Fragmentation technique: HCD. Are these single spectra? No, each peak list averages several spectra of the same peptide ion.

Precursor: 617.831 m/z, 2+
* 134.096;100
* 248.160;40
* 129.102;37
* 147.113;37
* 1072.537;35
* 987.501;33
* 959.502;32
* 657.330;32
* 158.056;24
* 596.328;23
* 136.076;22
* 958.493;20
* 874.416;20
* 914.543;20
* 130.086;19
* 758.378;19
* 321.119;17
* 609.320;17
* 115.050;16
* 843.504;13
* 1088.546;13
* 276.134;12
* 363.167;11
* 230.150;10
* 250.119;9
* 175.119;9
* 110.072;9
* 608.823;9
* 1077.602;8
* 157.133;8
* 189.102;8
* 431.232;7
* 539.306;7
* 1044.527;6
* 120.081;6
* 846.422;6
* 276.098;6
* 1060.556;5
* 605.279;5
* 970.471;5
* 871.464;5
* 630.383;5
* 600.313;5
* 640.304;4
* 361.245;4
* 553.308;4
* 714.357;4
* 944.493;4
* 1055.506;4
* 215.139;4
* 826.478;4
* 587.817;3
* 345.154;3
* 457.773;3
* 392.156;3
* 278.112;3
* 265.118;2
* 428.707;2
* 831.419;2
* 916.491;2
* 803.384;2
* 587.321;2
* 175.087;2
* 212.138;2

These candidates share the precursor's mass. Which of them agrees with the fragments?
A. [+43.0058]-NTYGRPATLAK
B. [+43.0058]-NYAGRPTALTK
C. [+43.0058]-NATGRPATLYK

Option B, [+43.0058]-NYAGRPTALTK. Matched b and y ions: 6 for A, 17 for B and 6 for C.

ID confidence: 99%
Marked peaks: 147.113 is y1, 248.160 is y2, 361.245 is y3, 630.383 is y6, 843.504 is y8, 914.543 is y9, 457.773 is y9(2+), 1077.602 is y10, 539.306 is y10(2+), 158.056 is b1, 321.119 is b2, 392.156 is b3, 605.279 is b5, 803.384 is b7, 874.416 is b8, 987.501 is b9, 1088.546 is b10, 129.102 is y1-H2O, 130.086 is y1-NH3, 230.150 is y2-H2O, 826.478 is y8-NH3, 428.707 is b8-H2O(2+), 970.471 is b9-NH3, 846.422 is a8, 959.502 is a9, 1060.556 is a10, 608.823 is precursor-H2O(2+), 609.320 is precursor-NH3(2+), 215.139 is int. LT, 136.076 is imm(Y)